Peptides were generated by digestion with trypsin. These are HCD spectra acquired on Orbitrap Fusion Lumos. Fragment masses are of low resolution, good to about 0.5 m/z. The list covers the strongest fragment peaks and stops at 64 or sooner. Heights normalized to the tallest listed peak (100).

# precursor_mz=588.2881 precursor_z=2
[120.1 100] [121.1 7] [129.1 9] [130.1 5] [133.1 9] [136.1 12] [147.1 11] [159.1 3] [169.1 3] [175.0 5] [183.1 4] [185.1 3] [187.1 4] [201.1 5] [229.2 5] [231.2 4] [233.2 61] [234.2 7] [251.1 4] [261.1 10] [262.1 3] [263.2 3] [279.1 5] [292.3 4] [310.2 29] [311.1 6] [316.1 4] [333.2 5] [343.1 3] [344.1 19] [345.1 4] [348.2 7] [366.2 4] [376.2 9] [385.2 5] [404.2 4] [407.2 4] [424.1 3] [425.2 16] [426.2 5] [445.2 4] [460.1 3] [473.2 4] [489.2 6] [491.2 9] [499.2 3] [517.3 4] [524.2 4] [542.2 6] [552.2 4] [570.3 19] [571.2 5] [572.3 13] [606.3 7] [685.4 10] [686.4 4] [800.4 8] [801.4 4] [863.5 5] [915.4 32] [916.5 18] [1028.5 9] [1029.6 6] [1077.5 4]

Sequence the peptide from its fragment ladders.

The precursor at m/z 588.2881, charge 2+, has a neutral mass of 1174.562 Da.

y fragments, read from the C-terminus, starting with one water and one proton (19.018):
y1 147.1: +128.1 = K/Q
y2 310.2: +163.1 = Y
y3 425.2: +115.0 = D
y4 572.3: +147.1 = F
y5 685.4: +113.1 = L/I
y6 800.4: +115.0 = D
y7 915.4: +115.0 = D
y8 1028.5: +113.1 = L/I
Step from the last y ion to MH+: 147.1 = F

For the b series, read from the N-terminus and start from a proton (1.007):
b2 261.1: +260.1 = a gap (could be E + M, or F + L/I, or L/I + M(+15.99), or P + Y, in either order)
b3 376.2: +115.1 = D
b4 491.2: +115.0 = D

The sequence assigned to this spectrum is FLDDLFDYK, and its computed mass is 1174.555 Da. These steps cannot tell L from I or K from Q.

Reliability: 0.99
Labelled peaks: 233.2 = a2, 915.4 = y7, 310.2 = y2, 916.5 = y7 isotope, 425.2 = y3, 572.3 = y4, 136.1 = immonium Y, 147.1 = y1, 261.1 = b2, 685.4 = y5, 1028.5 = y8, 376.2 = b3, 129.1 = y1-H2O, 491.2 = b4, 800.4 = y6, 348.2 = a3, 426.2 = y3 isotope, 686.4 = y5 isotope, 801.4 = y6 isotope, 473.2 = b4-H2O, 292.3 = y2-H2O, 407.2 = y3-H2O